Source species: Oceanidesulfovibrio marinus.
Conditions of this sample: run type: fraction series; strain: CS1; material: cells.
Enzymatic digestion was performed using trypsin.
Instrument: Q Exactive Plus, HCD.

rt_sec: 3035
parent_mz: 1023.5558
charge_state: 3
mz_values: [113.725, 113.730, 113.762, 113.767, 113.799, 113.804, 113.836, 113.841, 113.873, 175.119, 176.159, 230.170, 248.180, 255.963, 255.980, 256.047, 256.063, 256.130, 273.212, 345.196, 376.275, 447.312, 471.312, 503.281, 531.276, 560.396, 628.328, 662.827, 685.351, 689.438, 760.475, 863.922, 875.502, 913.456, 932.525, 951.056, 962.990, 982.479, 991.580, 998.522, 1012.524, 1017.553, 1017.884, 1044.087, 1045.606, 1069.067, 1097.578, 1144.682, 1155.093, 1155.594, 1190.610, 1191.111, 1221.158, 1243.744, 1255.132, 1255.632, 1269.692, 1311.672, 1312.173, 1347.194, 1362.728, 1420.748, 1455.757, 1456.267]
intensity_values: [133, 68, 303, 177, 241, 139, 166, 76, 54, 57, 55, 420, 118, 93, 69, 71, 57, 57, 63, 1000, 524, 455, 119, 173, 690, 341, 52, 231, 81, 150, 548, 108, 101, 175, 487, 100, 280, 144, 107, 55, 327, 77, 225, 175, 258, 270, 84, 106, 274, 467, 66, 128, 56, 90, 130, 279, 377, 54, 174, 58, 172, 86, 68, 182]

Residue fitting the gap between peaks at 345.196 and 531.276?
Subtraction gives 186.080, which matches the residue mass of tryptophan (W) (186.079).

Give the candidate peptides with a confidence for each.
[TMT6plex]-DWPGPAEGERPAAYVVVLGDAEIAK[TMT6plex]
Estimated probability: 0.99

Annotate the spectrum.
230.170 = cleaved tag | 345.196 = b1+ | 376.275 = y1+ | 447.312 = y2+ | 503.281 = a2+ | 531.276 = b2+ | 560.396 = y3+ | 628.328 = b3+ | 662.827 = b10++ | 685.351 = b4+ | 689.438 = y4+ | 760.475 = y5+ | 863.922 = b14++ | 875.502 = y6+ | 913.456 = b15++ | 932.525 = y7+ | 951.056 = y16++ | 962.990 = b16++ | 982.479 = b7+ | 1012.524 = b17++ | 1017.553 = prec-H2O+++ | 1017.884 = prec-NH3+++ | 1044.087 = y18++ | 1045.606 = y8+ | 1069.067 = b18++ | 1097.578 = b19++ | 1144.682 = y9+ | 1155.093 = b20++ | 1155.594 = b20++ iso1 | 1190.610 = b21++ | 1191.111 = b21++ iso1 | 1221.158 = y22++ | 1243.744 = y10+ | 1255.132 = b22++ | 1255.632 = b22++ iso1 | 1269.692 = y23++ | 1311.672 = b23++ | 1347.194 = b24++ | 1362.728 = y24++

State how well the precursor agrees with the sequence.
The deviation from the calculated m/z of 1023.5534 is +2.3 ppm.

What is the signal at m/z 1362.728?
It is y24++ at m/z 1362.728: the last 24 residues (WPGPAEGERPAAYVVVLGDAEIAK), charge 2+.

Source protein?
Nitroreductase (DQK91_11950, A0A6P1ZFG6), residues 76 to 100.

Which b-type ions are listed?
b1, b2, b3, b4, b7, b10, b14, b15, b16, b17, b18, b19, b20, b21, b22, b23 and b24.